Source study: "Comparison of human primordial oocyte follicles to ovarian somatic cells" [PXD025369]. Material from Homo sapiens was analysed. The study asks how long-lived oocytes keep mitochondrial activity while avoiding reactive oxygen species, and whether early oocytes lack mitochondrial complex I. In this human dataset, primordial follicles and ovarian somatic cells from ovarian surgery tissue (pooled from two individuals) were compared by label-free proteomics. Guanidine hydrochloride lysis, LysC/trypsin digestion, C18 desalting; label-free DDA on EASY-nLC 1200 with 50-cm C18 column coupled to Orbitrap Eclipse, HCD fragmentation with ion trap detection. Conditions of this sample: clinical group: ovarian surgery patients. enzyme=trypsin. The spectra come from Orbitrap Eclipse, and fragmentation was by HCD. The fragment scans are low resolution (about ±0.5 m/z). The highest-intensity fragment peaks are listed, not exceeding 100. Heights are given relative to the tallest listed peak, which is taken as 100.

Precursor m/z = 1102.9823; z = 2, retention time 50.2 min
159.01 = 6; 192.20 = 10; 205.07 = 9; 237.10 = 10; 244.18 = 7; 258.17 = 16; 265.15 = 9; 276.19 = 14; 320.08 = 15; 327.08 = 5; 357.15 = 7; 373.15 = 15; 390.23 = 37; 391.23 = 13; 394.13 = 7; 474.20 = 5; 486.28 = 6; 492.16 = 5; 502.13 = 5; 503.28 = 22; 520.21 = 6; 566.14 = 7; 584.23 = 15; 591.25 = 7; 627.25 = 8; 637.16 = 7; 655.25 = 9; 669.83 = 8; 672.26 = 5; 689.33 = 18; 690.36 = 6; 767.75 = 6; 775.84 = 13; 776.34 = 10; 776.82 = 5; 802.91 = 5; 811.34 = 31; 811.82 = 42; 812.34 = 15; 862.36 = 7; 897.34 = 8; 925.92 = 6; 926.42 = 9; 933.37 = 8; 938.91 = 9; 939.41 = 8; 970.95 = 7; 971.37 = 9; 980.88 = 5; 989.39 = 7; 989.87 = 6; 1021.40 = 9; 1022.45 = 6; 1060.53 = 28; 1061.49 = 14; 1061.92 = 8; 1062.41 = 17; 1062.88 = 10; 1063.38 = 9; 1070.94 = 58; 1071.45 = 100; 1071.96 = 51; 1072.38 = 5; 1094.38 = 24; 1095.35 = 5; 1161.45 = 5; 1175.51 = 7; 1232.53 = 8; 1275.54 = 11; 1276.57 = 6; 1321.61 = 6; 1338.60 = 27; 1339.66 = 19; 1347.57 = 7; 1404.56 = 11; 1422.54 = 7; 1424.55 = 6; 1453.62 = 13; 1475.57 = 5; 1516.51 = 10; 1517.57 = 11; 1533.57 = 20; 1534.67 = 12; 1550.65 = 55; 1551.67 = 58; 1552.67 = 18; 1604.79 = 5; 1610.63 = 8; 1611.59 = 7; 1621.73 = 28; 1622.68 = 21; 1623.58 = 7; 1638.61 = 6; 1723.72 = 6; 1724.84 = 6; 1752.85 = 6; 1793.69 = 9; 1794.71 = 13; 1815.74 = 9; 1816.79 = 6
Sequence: YTM(ox)GDAPDYDRSQWLNEK (prob. 0.99)
Formula: C95H137N25O34S
Matched intensity: 47%
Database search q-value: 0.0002
Fragment annotation:
- Imm-W, 159.01
- a2, 237.10
- y2-H2O, 258.17
- b2, 265.15
- y2, 276.19
- y3-NH3, 373.15
- y3, 390.23
- y3 isotope, 391.23
- b3-H2O, 394.13
- y4-NH3, 486.28
- y4, 503.28
- b5-H2O, 566.14
- b5, 584.23
- a6, 627.25
- b6-H2O, 637.16
- b6, 655.25
- y10^2+, 669.83
- y5-NH3, 672.26
- y5, 689.33
- y5 isotope, 690.36
- y12^2+, 775.84
- y13^2+, 811.82
- y15^2+, 897.34
- y16^2+, 971.37
- y8, 1060.53
- y8 isotope, 1061.49
- y9, 1175.51
- y10-NH3, 1321.61
- y10, 1338.60
- y10 isotope, 1339.66
- y11, 1453.62
- b13, 1516.51
- b13 isotope, 1517.57
- y12, 1550.65
- y12 isotope, 1551.67
- y13-NH3, 1604.79
- y13, 1621.73
- y13 isotope, 1622.68
- y15, 1793.69
- b15, 1815.74
- b15 isotope, 1816.79